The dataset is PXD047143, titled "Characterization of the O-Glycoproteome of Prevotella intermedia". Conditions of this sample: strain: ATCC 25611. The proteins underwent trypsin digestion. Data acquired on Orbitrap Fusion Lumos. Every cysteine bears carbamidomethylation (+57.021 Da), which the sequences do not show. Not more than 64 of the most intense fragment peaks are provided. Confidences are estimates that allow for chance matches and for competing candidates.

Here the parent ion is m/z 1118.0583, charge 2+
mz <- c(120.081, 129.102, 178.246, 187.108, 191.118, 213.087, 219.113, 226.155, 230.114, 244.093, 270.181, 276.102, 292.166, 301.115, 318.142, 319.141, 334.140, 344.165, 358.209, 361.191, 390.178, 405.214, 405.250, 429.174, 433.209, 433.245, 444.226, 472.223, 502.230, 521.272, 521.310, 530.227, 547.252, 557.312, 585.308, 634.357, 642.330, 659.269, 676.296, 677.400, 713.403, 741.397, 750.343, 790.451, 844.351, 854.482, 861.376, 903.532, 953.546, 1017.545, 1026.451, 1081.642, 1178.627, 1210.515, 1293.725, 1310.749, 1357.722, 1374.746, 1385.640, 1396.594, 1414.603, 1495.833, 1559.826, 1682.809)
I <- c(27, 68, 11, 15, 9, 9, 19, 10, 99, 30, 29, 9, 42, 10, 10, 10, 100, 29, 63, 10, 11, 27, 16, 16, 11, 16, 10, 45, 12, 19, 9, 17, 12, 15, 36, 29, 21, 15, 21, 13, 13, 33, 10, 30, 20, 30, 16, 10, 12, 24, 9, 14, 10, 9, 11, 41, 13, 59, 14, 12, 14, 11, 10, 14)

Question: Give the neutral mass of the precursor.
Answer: Multiplying (m/z − 1.00728) by 2 gives a neutral mass of 2234.102 Da.

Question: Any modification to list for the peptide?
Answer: Affirmative: oxidation on M11.

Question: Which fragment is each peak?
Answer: 120.081 immonium F, 191.118 a(2), 213.087 y(2)-NH3, 219.113 b(2), 226.155 int. KP, 230.114 y(2), 244.093 int. NE, 270.181 int. IGV, 276.102 int. M(ox)Q, 292.166 int. YK, 301.115 int. NEG, 334.140 b(3), 344.165 int. PVM(ox), 358.209 y(3), 405.214 a(4), 405.250 int. LYK, 429.174 int. NEGQ, 433.209 b(4), 433.245 int. GVLY, 472.223 int. QPVM(ox), 521.272 y(4), 530.227 b(5)-NH3, 547.252 b(5), 585.308 int. PVM(ox)QI, 634.357 y(5), 642.330 int. PVM(ox)QIG, 659.269 b(6)-NH3, 676.296 b(6), 790.451 y(7), 844.351 b(8)-NH3, 861.376 b(8), 903.532 y(8), 1178.627 y(10), 1310.749 y(12)-CH4SO, 1357.722 y(12)-NH3, 1374.746 y(12), 1495.833 y(14)-CH4SO, 1559.826 y(14)

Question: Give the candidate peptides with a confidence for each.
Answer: FADVNEGQPVM(ox)QIGVLYKPN, almost certain

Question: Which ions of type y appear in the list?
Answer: y2, y3, y4, y5, y7, y8, y10, y12 and y14.

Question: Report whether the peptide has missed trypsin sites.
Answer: The peptide contains none.

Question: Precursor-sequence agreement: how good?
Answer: Computed m/z 1118.0594, giving -0.9 ppm error.

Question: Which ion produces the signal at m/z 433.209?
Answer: The identity of the m/z 433.209 peak is b(4): the first 4 residues (FADV), charge 1+.